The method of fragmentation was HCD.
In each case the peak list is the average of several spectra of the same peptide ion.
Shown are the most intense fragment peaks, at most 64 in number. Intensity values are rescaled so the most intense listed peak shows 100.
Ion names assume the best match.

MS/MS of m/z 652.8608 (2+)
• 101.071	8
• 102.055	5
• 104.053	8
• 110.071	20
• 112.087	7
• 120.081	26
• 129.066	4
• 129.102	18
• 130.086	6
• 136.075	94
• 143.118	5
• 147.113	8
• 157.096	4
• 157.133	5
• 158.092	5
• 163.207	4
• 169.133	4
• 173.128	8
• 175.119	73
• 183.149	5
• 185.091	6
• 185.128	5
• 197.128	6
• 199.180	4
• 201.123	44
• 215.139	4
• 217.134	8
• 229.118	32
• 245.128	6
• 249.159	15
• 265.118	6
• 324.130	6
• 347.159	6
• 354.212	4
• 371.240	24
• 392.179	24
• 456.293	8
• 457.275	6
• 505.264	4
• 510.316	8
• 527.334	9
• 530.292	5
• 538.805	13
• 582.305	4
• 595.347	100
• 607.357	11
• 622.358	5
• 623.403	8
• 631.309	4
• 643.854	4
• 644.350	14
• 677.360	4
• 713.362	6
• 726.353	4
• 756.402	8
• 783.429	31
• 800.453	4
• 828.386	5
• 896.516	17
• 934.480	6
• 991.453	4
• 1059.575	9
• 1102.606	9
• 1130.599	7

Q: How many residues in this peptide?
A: A total of 10 residues.

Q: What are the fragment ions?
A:
y1 +R	175.119
y3 +PV	371.240
y6 +C[+57.0215]LR	800.453
y7^2 +I	457.275
y8^2 +Y	538.805
y9^2 +L	595.347
b2 +DL	229.118
b3 +Y	392.179
b4 +I	505.264
b7 +C[+57.0215]LR	934.480
b9 +PV	1130.599
y1-17	158.092
y3-17	354.212
y4-17	510.316
y5-17	623.403
y6-17	783.429
y7-17	896.516
y8-17	1059.575
y8-17^2	530.292
a2	201.123
a9	1102.606
precursor-18^2	643.854
precursor-17^2	644.350
int(PV-28)	169.133
int(PV)	197.128
immonium R-17	112.087
immonium Y	136.075

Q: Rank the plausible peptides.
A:
#1 DLYIC[+57.0215]LRPVR - confident, 99%